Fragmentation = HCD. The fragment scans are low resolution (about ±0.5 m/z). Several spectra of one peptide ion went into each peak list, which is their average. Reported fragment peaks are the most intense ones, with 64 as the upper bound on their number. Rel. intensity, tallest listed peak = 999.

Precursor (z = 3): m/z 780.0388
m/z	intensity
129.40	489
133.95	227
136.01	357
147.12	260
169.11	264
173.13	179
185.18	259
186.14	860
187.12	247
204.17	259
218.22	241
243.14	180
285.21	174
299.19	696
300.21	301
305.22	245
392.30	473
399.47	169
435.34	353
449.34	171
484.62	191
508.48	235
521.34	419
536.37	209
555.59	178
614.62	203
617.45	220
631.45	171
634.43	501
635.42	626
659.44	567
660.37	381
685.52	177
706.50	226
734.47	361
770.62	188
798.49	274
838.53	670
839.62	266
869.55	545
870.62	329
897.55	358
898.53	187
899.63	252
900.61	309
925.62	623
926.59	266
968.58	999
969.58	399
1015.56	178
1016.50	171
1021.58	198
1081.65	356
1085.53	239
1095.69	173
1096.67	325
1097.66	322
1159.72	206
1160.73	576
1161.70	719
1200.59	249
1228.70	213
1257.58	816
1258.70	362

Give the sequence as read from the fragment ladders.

Precursor record: m/z 780.0388 | charge 3+ | neutral mass 2337.095 Da.

In the y series, reading runs from the C-terminus and begins at water plus a proton (19.018):
y1 147.12: +128.10 = K/Q
y2 204.17: +57.05 = G
y3 305.22: +101.05 = T
y4 392.30: +87.08 = S
y5 521.34: +129.04 = E
y6 634.43: +113.09 = L/I
y8 838.53: +204.10 = a mass that would fit C + T, or F + G, or G + M(+15.99)
y9 925.62: +87.09 = S
y ion 1085.53: +159.91 = a mass that would fit C + G
y ion 1200.59: +115.06 = D
y ion 1257.58: +56.99 = G
Delta (MH+ - last y): 1080.52 = unidentified residues

Starting from a proton (1.007), the b series reads from the N-terminus:
b ion 635.42: +634.41 = unidentified residues
b ion 734.47: +99.05 = V
b ion 897.55: +163.08 = Y
b ion 968.58: +71.03 = A
b ion 1081.65: +113.07 = L/I

These steps get as far as {634.41}VYALGD{159.91}S{204.10}LESTG(K/Q), leaving the gaps open. Each L may be isoleucine.

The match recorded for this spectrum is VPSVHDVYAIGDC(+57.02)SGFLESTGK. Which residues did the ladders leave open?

- VPSVHD: calculated 634.307, observed 634.41
- C(+57.02): calculated 160.031, observed 159.91
- GF: calculated 204.090, observed 204.10
The whole peptide comes to 2337.095 Da, against 2337.095 measured.

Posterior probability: 0.98
Assignments:
* 968.58 = b9
* 186.14 = y2-H2O
* 1257.58 = y12
* 838.53 = y8
* 635.42 = b6
* 925.62 = y9
* 634.43 = y6
* 392.30 = y4
* 521.34 = y5
* 969.58 = b9 isotope
* 1258.70 = y12 isotope
* 734.47 = b7
* 897.55 = b8
* 136.01 = immonium Y
* 1081.65 = b10
* 1096.67 = b21++
* 900.61 = b17-H2O++
* 926.59 = y9 isotope
* 839.62 = y8 isotope
* 147.12 = y1
* 204.17 = y2
* 1200.59 = y11
* 305.22 = y3
* 1085.53 = y10
* 706.50 = a7
* 617.45 = b6-H2O or y6-NH3
* 770.62 = b15-H2O++
* 898.53 = b8 isotope
* 449.34 = b8++